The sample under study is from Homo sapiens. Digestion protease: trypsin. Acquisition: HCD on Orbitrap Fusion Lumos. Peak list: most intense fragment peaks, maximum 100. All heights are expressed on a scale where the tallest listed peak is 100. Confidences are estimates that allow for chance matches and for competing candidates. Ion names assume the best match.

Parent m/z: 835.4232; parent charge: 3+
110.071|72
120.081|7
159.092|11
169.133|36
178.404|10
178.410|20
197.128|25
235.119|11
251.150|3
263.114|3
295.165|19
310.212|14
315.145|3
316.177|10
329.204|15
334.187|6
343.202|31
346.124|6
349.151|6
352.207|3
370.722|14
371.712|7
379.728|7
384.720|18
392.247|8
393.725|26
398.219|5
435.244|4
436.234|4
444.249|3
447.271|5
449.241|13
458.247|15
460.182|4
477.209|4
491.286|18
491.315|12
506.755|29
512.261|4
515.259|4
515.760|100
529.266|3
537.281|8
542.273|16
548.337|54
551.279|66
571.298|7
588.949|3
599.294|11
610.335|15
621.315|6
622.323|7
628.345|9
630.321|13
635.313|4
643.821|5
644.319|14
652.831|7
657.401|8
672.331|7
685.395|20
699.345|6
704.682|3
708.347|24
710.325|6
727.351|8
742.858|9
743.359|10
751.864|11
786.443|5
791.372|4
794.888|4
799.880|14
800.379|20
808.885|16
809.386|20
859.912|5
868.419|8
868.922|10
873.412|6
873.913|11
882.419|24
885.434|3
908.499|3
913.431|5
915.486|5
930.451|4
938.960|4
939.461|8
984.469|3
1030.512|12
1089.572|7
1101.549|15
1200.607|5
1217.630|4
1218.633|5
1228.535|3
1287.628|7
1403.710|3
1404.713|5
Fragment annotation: 110.071 imm H | 120.081 imm F | 159.092 imm W | 169.133 internal PV-28 | 197.128 internal PV | 235.119 internal HP | 251.150 internal LH | 295.165 y2 | 310.212 internal PVI | 315.145 internal WQ | 334.187 internal HPV | 343.202 b4(2+) | 346.124 internal TED | 349.151 internal SNF | 384.720 b5-18(2+) | 392.247 b1 | 393.725 b5(2+) | 398.219 internal FLH | 447.271 internal LHPV | 449.241 b6-18(2+) | 458.247 b6(2+) | 477.209 internal QSNF | 491.286 y4 | 491.315 b2 | 506.755 b7-18(2+) | 512.261 internal NFLH | 515.760 b7(2+) | 542.273 b8-18(2+) | 548.337 b3 | 551.279 b8(2+) | 628.345 y5 | 635.313 b9-18(2+) | 644.319 b9(2+) | 657.401 a4 | 685.395 b4 | 699.345 b10-18(2+) | 708.347 b10(2+) | 742.858 b11-18(2+) | 743.359 b11-18(2+) 13C | 751.864 b11(2+) | 786.443 b5 | 799.880 b12-18(2+) | 800.379 b12-17(2+) | 808.885 b12(2+) | 809.386 b12(2+) 13C | 859.912 y14(2+) | 873.412 b13-18(2+) | 873.913 b13-17(2+) | 882.419 b13(2+) | 915.486 b6 | 930.451 b14-17(2+) | 938.960 b14(2+) | 939.461 b14(2+) 13C | 1030.512 b7 | 1089.572 y9 | 1101.549 b8 | 1200.607 y10-17 | 1217.630 y10 | 1218.633 y10 13C | 1287.628 b9 | 1403.710 y11 | 1404.713 y11 13C
Assignment: [TMTpro]-SVGHTEDAWQSNFLHPVIY
Probability correct: 99%
Modified residues: a TMTpro tag on the N-terminus; Molecular formula: C109[13C]7H167N27[15N]2O33; Intensity explained: 79%; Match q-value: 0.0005; From protein: FAD-dependent oxidoreductase domain-containing protein 2 (FOXRED2, Q8IWF2); Protein's organism: Homo sapiens; Measured neutral mass: 2503.248 Da; Termini: one end was not made by the enzyme; Residues whose order the peaks leave open: P16-V17, I18-Y19